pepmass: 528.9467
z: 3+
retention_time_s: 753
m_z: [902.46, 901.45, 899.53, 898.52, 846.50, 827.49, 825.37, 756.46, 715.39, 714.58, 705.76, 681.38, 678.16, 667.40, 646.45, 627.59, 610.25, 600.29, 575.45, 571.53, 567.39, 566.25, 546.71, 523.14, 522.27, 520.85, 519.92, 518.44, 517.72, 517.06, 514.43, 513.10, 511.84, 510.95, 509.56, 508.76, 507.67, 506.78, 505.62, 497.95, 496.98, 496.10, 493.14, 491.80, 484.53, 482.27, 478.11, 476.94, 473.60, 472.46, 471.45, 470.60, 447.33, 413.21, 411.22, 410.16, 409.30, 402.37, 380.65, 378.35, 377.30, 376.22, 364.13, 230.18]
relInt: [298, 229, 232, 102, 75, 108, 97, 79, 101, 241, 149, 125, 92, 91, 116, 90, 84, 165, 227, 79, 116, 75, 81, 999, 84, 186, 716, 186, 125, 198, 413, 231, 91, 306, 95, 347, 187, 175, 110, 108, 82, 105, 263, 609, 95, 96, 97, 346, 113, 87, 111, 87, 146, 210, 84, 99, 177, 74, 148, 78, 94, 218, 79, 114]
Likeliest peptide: [TMT6plex]-VSPSPAGPQGSSER
Certainty: 90%
Also possible: none
Modified residues: a TMT 6/10/11-plex tag on the N-terminus; Formula: C63[13C]4H110N19[15N]O24; Theoretical neutral mass: 1583.8106 Da; Error: +4.8 ppm; Protein: Protein mono-ADP-ribosyltransferase PARP12 (Parp12, Q8BZ20); Taxon: Mus musculus; Residues the ladder does not order: V1-S4, P5-A6, P8-E13
Peak assignments: y7^2 380.65, y8^2 409.30, b7^2 413.21, y10^2 493.14, p-H2O^3 523.14, b4 600.29, b13^2 705.76, b7 825.37

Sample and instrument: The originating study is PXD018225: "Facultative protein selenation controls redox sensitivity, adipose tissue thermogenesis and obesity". Organism: Mus musculus. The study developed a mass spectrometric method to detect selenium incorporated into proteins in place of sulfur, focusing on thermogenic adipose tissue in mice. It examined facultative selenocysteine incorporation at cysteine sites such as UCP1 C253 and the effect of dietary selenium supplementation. Cleavage enzyme: trypsin. Fragmentation was carried out by CID, with LTQ Orbitrap Velos as the instrument. Fragments were measured at unit resolution, so match them within 0.5 m/z.